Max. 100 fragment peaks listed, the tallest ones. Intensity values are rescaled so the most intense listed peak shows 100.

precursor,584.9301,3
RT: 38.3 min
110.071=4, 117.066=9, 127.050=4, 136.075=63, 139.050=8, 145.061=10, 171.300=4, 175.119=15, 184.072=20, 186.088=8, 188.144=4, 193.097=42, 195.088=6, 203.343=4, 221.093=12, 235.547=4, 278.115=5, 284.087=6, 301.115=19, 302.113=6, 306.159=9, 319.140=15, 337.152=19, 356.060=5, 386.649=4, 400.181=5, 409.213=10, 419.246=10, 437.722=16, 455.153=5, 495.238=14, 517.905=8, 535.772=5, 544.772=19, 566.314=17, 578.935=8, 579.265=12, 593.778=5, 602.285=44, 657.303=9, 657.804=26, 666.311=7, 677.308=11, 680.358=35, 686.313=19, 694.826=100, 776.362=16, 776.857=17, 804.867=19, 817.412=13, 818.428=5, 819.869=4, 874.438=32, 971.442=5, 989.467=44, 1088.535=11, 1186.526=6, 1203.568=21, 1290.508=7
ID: GSGYGQDVDGHNFIMR (confidence 99%)
Modified residues: none
Calculated monoisotopic mass: 1751.7686 Da
Precursor mass error: -0.1 ppm
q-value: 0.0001
Protein match: CMP-N-acetylneuraminate-beta-galactosamide-alpha-2,3-sialyltransferase 2 (ST3GAL2, Q16842)
Location: 163-178
Order not fixed by the main ion series: G1-S2
Peak annotations: 694.826 [y12²⁺] | 136.075 [Imm-Y] | 989.467 [y8] | 602.285 [y10²⁺] | 193.097 [internal-GY-CO] | 680.358 [y5] | 874.438 [y7] | 657.804 [y11-NH3²⁺] | 1203.568 [y10] | 184.072 [b3-H2O] | 686.313 [y12-NH3²⁺] | 804.867 [y14²⁺] | 544.772 [y9²⁺] | 301.115 [internal-GQD] | 776.857 [y13²⁺ iso1] | 566.314 [y4] | 776.362 [y13²⁺] | 437.722 [y7²⁺] | 175.119 [y1] | 495.238 [y8²⁺] | 817.412 [y6] | 579.265 [prec-H2O³⁺ iso1] | 221.093 [internal-GY] | 1088.535 [y9] | 409.213 [y6²⁺] | 419.246 [y3] | 145.061 [b2] | 306.159 [y2] | 657.303 [y11-H2O²⁺] | 117.066 [a2] | 517.905 [y13³⁺] | 186.088 [internal-GQ] | 578.935 [prec-H2O³⁺] | 666.311 [y11²⁺] | 1186.526 [y10-NH3] | 195.088 [internal-GH] | 593.778 [y10-NH3²⁺] | 278.115 [internal-GYG] | 535.772 [y9-H2O²⁺] | 110.071 [Imm-H] | 127.050 [b2-H2O]

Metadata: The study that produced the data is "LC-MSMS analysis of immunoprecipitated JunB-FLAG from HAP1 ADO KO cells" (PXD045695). In terms of species, the sample is from Homo sapiens. Recorded for this sample: strain: HAP1; material: cells; genotype: ADO knockout, transfected with JUNB-FLAG plasmid; health: chronic myelogenous leukemia derived cell line; treatment: non-targeting control siRNA; dose: 25 nM siRNA; medium: IMDM; extract: JUNB-FLAG immunoprecipitation (Flag-Trap), Arg-C digest. Measured on Orbitrap Eclipse (HCD).